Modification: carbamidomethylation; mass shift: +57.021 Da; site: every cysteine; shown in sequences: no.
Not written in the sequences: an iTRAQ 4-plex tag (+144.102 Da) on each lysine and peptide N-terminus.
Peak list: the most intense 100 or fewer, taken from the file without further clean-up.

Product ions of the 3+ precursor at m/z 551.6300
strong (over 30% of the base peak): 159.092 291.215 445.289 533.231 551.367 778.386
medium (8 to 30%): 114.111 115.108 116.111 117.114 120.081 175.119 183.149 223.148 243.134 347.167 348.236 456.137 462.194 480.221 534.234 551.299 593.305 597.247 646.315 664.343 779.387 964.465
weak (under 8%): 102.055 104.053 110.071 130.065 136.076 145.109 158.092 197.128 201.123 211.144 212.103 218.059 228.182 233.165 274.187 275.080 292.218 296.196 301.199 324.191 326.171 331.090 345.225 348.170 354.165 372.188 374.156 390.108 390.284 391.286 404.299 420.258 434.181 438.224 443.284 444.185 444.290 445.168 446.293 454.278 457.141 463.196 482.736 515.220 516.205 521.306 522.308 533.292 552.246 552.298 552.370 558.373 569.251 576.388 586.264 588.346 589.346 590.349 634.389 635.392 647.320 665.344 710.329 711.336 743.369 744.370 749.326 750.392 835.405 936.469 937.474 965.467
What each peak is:
* 291.215 = y1
* 348.236 = y2
* 445.289 = y3
* 223.148 = y3 2+
* 558.373 = y4
* 480.221 = b3
* 593.305 = b4
* 664.343 = b5
* 778.386 = b6
* 964.465 = b7
* 274.187 = y1-NH3
* 750.392 = a6
* 936.469 = a7
* 183.149 = internal IP-CO
* 211.144 = internal IP
* 104.053 = Imm-M
* 136.076 = Imm-Y
* 159.092 = Imm-W
* 145.109 = intact tag
* 114.111 = reporter
* 115.108 = reporter
* 116.111 = reporter
* 117.114 = reporter
* 292.218 = y1 iso1
* 446.293 = y3 iso1
* 665.344 = b5 iso1
* 779.387 = b6 iso1
* 937.474 = a7 iso1
* 965.467 = b7 iso1
Hits:
1. YGDLANWMIPGK (secure, 99%)
Formula: C71[13C]6H117N17[15N]2O19S
Theoretical neutral mass: 1651.8636 Da
Intensity explained: 44%
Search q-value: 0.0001
Species: Mus musculus
Observed mass: 1651.868 Da
Residues the ladder does not order: Y1-D3

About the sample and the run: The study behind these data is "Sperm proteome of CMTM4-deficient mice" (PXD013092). The sample was prepared from Mus musculus. Recorded for this sample: material: sperm; itraq mix: Cmtm4 knockout and wild type. The protease used was trypsin. Instrument: Q Exactive.